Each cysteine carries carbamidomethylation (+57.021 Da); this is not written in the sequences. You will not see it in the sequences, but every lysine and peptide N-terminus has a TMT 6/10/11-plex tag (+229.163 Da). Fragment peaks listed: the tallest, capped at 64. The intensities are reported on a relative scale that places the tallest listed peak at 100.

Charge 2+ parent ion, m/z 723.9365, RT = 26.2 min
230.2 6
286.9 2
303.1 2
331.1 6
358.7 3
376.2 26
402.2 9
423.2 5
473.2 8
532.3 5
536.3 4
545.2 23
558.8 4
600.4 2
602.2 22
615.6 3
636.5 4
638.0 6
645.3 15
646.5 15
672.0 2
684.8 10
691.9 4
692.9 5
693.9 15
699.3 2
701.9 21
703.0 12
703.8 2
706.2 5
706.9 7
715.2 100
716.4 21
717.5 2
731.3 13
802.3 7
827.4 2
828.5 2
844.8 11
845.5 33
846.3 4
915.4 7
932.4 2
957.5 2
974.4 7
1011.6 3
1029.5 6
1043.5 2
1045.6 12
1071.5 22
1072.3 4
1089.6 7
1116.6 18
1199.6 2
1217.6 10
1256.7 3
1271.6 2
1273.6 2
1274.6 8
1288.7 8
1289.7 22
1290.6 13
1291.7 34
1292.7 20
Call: TAAEEALRK (very strong)
Explained intensity: 55% | Measured neutral mass: 1445.858 Da
Labelled peaks: 376.2 [y1], 532.3 [y2], 645.3 [y3], 716.4 [y4], 358.7 [y4++], 845.5 [y5], 423.2 [y5++], 974.4 [y6], 1045.6 [y7], 1116.6 [y8], 558.8 [y8++], 331.1 [b1], 402.2 [b2], 473.2 [b3], 602.2 [b4], 731.3 [b5], 802.3 [b6], 915.4 [b7], 1071.5 [b8], 536.3 [b8++], 827.4 [y5-H2O], 957.5 [y6-NH3], 303.1 [a1], 715.2 [parent-H2O++], 717.5 [y4 M+1], 846.3 [y5 M+1], 1072.3 [b8 M+1]

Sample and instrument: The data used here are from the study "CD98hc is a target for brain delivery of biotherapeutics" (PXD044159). The analysed material came from Homo sapiens. The proteins underwent trypsin digestion. Spectra from Orbitrap Fusion, fragmentation method CID. Expect fragment mass errors of up to 0.5 m/z.